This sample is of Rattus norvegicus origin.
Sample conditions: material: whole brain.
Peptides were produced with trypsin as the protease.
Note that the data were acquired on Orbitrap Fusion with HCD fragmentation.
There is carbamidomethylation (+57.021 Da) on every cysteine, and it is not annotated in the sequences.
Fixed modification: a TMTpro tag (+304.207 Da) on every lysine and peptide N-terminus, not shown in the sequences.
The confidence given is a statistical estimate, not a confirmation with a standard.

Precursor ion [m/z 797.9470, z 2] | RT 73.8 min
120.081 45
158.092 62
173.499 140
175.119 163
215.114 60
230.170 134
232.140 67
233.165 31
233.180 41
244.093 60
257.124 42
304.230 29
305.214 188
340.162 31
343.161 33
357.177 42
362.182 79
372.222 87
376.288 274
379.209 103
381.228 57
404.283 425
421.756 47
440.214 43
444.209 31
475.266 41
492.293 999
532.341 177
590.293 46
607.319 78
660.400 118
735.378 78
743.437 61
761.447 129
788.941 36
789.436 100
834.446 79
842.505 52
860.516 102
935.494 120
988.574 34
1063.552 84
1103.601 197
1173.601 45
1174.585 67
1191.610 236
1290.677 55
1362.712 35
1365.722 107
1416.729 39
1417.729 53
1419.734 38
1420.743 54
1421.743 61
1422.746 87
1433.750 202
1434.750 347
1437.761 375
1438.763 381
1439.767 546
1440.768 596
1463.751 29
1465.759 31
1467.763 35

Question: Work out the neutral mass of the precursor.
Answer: In daltons, 1593.879, from (m/z − 1.00728) × 2.

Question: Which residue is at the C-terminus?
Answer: Arginine (R).

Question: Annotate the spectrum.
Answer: 120.08 immonium F | 158.09 y(1)-NH3 | 175.12 y(1) | 215.11 y(2)-NH3 | 232.14 y(2) | 244.09 internal-QD | 257.12 internal-QQ | 305.21 whole tag | 343.16 internal-VQD | 357.18 internal-QDL | 362.18 y(3)-NH3 | 376.29 a(1) | 379.21 y(3) | 404.28 b(1) | 444.21 internal-TVQD | 475.27 y(4)-NH3 | 492.29 y(4) | 532.34 b(2) | 590.29 y(5)-NH3 | 607.32 y(5) | 660.40 b(3) | 735.38 y(6) | 743.44 b(4)-H2O | 761.45 b(4) | 788.94 p-H2O²⁺ | 789.44 p-NH3²⁺ | 834.45 y(7) | 842.51 b(5)-H2O | 860.52 b(5) | 935.49 y(8) | 988.57 b(6) | 1063.55 y(9) | 1103.60 b(7) | 1173.60 y(10)-H2O | 1174.59 y(10)-NH3 | 1191.61 y(10)

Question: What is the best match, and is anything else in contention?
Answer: VQQTVQDLFGR (almost certain)

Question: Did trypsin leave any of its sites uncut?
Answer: Zero missed sites.

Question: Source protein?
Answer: Stress-70 protein, mitochondrial (Hspa9, P48721), residues 395 to 405.

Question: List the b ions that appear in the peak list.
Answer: b1, b2, b3, b4, b5, b6 and b7.